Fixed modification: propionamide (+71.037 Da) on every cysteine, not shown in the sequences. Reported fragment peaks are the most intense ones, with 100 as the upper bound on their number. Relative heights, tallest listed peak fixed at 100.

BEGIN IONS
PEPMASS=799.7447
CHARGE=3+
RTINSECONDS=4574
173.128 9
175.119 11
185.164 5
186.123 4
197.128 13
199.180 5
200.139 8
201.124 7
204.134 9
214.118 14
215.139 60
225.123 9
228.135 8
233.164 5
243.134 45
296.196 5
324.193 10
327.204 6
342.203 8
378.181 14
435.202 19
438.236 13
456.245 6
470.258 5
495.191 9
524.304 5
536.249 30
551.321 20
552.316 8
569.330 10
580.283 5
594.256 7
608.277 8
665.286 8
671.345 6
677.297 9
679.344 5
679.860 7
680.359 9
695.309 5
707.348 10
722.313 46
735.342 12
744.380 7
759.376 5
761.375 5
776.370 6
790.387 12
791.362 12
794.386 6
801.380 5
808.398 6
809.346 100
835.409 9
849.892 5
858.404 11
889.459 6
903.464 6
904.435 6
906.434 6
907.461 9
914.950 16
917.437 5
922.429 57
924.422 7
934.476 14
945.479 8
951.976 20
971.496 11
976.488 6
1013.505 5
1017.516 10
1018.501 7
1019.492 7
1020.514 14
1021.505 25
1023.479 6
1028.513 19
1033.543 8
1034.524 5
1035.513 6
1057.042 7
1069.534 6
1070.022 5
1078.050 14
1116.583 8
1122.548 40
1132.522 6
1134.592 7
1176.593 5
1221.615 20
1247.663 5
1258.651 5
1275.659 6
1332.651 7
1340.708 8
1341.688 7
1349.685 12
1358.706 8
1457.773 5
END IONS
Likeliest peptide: ELVNLIDNHQVTVISGETGCGK, probability 0.99
Mods: only the fixed ones
Calculated monoisotopic mass: 2396.2006 Da
Error: +4.9 ppm
Backbone bonds with an ion: 18 of 21
Protein's organism: Homo sapiens
Neutral mass: 2396.212 Da
Residues whose order the peaks leave open: D7-H9, G21-K22
Marked peaks: int VT-CO (173.128); y2-H2O (186.123); int NL-CO (200.139); int VT (201.124); y2 (204.134); int VN (214.118); a2 (215.139); b2-H2O (225.123); int NL (228.135); b2 (243.134); b3-H2O (324.193); int LVN (327.204); b3 (342.203); y3 (378.181); y4 (435.202); b4-H2O (438.236); b4 (456.245); y5 (536.249); b5-H2O (551.321); b5 (569.330); y6 (665.286); b12-H2O^2 (679.860); b12-H2O^2 iso1 (680.359); y7 (722.313); y8 (809.346); y16-NH3^2 (849.892); y16^2 (858.404); y17-NH3^2 (906.434); y17^2 (914.950); y9 (922.429); y18^2 (971.496); y10 (1021.505); y19^2 (1028.513); y20-NH3^2 (1069.534); y20^2 (1078.050); y11 (1122.548); y21^2 (1134.592); b10 (1176.593); y12 (1221.615); b11-NH3 (1258.651); b11 (1275.659); y13-NH3 (1332.651); y13 (1349.685); b12-H2O (1358.706); b13-H2O (1457.773)

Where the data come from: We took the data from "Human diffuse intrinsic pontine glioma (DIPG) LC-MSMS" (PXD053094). The sample was prepared from Homo sapiens. Sample details: material: anti-Flag immunoprecipitate from whole-cell lysate; extract: Flag affinity pull-down, SDS-PAGE gel bands. Proteolytic enzyme: trypsin. Acquired on Q Exactive HF with HCD.